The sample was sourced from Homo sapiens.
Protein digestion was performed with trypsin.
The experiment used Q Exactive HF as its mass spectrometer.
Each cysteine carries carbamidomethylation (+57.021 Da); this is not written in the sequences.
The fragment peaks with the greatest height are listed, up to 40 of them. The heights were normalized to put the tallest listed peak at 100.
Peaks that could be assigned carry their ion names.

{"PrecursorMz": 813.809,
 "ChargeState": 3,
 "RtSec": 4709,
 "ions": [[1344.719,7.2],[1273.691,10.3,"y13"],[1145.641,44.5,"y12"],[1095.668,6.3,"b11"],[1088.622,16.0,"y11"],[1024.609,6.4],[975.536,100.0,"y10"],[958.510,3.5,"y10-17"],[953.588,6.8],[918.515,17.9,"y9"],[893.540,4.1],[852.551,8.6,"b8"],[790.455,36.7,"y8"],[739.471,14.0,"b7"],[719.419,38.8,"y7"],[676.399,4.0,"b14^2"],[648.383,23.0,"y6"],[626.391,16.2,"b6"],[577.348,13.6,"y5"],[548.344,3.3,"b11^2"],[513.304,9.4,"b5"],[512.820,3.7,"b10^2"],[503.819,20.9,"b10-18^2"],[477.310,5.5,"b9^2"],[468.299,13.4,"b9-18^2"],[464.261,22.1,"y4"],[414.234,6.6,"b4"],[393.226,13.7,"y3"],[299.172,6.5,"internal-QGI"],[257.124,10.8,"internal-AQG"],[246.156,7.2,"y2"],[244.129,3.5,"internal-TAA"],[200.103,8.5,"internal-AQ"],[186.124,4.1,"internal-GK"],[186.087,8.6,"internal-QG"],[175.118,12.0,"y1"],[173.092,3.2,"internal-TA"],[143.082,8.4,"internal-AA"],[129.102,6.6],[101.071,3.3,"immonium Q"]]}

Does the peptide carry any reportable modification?
No, none to report.

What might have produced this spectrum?
LDGKVIILTAAAQGIGQAAALAFAR
Confidence: 99%

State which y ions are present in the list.
y1, y2, y3, y4, y5, y6, y7, y8, y9, y10, y11, y12 and y13.

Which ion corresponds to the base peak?
m/z 975.536 = y10; the last 10 residues (GQAAALAFAR), charge 1+.